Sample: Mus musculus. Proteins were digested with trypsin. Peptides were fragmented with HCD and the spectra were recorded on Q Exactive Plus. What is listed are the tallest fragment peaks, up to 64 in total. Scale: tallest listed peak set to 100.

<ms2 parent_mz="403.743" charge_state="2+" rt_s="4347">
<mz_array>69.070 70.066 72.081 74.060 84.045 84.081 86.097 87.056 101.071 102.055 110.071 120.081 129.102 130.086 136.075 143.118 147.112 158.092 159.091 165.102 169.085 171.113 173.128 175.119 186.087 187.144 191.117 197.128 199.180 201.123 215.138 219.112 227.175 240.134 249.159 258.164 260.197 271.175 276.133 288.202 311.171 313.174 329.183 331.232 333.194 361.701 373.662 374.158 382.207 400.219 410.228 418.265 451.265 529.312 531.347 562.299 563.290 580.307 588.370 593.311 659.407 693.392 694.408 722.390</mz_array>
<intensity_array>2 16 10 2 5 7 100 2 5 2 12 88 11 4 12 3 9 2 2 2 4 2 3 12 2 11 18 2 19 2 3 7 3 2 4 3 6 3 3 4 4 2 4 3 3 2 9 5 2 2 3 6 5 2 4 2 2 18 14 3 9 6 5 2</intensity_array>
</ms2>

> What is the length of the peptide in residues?
8 residues.

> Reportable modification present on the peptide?
No modifications to list.

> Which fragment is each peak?
m/z 147.112: y1
m/z 260.197: y2
m/z 331.232: y3
m/z 418.265: y4
m/z 531.347: y5
m/z 588.370: y6
m/z 659.407: y7
m/z 219.112: b2
m/z 276.133: b3
m/z 129.102: y1-H2O
m/z 130.086: y1-NH3
m/z 201.123: y4-NH3++
m/z 191.117: a2
m/z 143.118: internal-GI-CO
m/z 171.113: internal-GI
m/z 329.183: internal-AGIS
m/z 84.081: immonium K-NH3
m/z 86.097: immonium L/I
m/z 120.081: immonium F

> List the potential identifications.
FAGISALK
Match confidence: very high
Could also be: n/a

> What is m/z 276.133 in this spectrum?
m/z 276.133: b3, the first 3 residues (FAG), charge 1+.

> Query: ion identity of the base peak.
m/z 86.097 = immonium L/I; the immonium ion of leucine or isoleucine.

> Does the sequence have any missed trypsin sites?
Zero missed sites.

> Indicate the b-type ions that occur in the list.
b2 and b3.